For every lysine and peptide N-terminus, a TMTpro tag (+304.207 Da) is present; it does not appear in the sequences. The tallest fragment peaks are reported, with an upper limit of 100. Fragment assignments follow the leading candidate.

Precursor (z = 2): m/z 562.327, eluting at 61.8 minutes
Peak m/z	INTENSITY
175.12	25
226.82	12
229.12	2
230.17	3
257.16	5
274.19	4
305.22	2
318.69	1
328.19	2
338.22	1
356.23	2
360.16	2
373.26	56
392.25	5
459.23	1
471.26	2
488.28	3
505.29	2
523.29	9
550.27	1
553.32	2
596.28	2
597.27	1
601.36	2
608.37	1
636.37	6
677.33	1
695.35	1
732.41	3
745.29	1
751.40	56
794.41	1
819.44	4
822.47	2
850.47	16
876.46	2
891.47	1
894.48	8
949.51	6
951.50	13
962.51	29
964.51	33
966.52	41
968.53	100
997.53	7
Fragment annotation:
- 175.12: y1
- 274.19: y2
- 373.26: y3
- 488.28: y4
- 601.36: y5
- 732.41: y6
- 392.25: b1
- 523.29: b2
- 636.37: b3
- 751.40: b4
- 850.47: b5
- 257.16: y2-NH3
- 356.23: y3-NH3
- 471.26: y4-NH3
- 608.37: a3
- 822.47: a5
- 553.32: prec-H2O^2
- 229.12: internal-LD
- 328.19: internal-LDV
- 360.16: internal-MLD
- 459.23: internal-MLDV
- 305.22: cleaved tag
Match: SMLDVVR
Reliability: very high, 99%
PTMs: only the fixed ones | Formula: C42[13C]7H87N11[15N]2O14S | Matched intensity: 44% | Cleavages seen: 6 of 6 | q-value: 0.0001 | Neutral mass: 1122.639 Da | Order not fixed by the main ion series: none

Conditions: Proteins were cut into peptides with trypsin. Acquisition instrument: Orbitrap Fusion Lumos.